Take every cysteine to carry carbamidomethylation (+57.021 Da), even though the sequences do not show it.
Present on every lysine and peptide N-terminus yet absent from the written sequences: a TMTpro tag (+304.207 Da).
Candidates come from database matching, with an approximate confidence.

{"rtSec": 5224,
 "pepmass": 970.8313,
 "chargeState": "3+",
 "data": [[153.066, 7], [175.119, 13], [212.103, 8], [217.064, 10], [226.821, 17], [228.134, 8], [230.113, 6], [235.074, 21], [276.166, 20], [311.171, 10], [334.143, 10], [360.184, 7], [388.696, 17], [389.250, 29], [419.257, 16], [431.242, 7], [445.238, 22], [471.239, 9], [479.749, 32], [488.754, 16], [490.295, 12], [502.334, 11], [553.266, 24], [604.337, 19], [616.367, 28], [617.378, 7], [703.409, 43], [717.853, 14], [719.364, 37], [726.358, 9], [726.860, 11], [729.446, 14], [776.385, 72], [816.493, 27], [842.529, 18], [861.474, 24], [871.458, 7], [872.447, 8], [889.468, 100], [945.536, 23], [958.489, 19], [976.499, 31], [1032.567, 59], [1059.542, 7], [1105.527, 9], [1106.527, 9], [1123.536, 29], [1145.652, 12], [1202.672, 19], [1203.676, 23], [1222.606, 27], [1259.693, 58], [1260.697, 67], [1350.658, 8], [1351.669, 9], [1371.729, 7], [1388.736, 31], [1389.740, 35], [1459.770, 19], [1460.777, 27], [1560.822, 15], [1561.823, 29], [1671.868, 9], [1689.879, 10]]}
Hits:
* NANDGISM(ox)VQTAEGGLSEISNILTR [99%]
PTMs: oxidation on M8
Chemical formula: C114[13C]7H205N33[15N]2O45S
Monoisotopic mass: 2909.4725 Da
Error: -0.1 ppm
Matched intensity: 76%
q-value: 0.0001
Precursor neutral mass: 2909.472 Da
Ion assignments:
* 175.12 = y1
* 212.10 = internal QT-18
* 217.06 = internal SM(ox)-18
* 228.13 = internal VQ
* 230.11 = internal QT
* 235.07 = internal SM(ox)
* 276.17 = y2
* 334.14 = internal SM(ox)V
* 389.25 = y3
* 419.26 = b1
* 490.30 = b2
* 502.33 = y4
* 604.34 = b3
* 703.41 = y6
* 719.36 = b4
* 776.39 = b5
* 816.49 = y7
* 861.47 = a6
* 871.46 = b6-18
* 872.45 = b6-17
* 889.47 = b6
* 945.54 = y8
* 958.49 = b7-18
* 976.50 = b7
* 1032.57 = y9
* 1059.54 = y20-17^2
* 1105.53 = b8-18
* 1106.53 = b8-18 13C
* 1123.54 = b8
* 1145.65 = y10
* 1202.67 = y11
* 1203.68 = y11 13C
* 1222.61 = b9
* 1259.69 = y12
* 1260.70 = y12 13C
* 1350.66 = b10
* 1351.67 = b10 13C
* 1388.74 = y13
* 1389.74 = y13 13C
* 1459.77 = y14
* 1460.78 = y14 13C
* 1560.82 = y15

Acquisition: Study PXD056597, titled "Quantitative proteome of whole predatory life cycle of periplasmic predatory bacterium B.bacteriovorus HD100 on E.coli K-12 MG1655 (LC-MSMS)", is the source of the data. The biological source of the sample is Bdellovibrio bacteriovorus HD100. Conditions of this sample: strain: HD100 and K-12 MG1655; material: cell pellet; genotype: wild type; medium: Ca/HEPES buffer. The peptides result from digestion with trypsin. The experiment used Orbitrap Fusion Lumos as its mass spectrometer.